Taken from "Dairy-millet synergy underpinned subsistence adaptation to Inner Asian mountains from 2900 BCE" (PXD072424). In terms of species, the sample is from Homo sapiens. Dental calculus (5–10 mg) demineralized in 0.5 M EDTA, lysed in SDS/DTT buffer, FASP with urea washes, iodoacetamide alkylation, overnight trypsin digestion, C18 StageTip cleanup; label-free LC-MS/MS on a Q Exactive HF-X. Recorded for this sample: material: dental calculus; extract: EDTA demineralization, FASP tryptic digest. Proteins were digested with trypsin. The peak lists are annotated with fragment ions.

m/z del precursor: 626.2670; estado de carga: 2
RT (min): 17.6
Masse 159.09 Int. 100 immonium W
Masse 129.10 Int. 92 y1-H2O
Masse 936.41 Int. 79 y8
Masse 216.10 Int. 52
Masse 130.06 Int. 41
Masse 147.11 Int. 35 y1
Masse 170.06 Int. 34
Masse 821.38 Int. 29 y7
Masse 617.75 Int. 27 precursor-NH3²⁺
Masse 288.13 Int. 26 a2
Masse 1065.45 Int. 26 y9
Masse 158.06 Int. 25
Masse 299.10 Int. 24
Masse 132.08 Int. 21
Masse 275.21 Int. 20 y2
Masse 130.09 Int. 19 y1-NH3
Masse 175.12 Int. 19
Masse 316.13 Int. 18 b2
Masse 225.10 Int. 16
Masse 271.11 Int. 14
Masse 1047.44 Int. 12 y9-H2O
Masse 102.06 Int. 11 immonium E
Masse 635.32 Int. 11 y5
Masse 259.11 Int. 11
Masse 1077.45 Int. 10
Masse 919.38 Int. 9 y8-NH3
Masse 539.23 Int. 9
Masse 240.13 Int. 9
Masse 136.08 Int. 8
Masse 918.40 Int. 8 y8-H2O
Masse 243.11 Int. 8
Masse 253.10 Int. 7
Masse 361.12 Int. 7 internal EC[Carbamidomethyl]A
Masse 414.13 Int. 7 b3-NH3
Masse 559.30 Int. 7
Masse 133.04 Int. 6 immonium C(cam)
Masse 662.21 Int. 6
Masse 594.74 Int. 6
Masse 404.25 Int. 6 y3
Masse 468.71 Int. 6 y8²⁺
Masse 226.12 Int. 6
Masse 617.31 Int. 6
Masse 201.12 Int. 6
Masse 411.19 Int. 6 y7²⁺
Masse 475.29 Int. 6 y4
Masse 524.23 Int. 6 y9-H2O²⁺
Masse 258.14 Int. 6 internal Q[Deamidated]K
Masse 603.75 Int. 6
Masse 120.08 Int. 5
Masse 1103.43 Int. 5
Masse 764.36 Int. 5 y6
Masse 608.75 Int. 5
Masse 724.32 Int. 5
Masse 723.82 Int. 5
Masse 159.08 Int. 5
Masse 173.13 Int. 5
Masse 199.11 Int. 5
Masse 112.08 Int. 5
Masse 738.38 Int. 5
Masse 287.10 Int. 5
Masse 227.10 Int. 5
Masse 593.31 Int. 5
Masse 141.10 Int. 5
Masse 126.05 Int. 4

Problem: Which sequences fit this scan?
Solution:
1. WEN[Deamidated]GEC[Carbamidomethyl]AQ[Deamidated]KK (confidence 99%)

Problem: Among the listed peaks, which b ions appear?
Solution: b2.

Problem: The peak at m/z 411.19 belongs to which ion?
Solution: m/z 411.19 corresponds to y7²⁺, i.e. the last 7 residues (GECAQKK), charge 2+.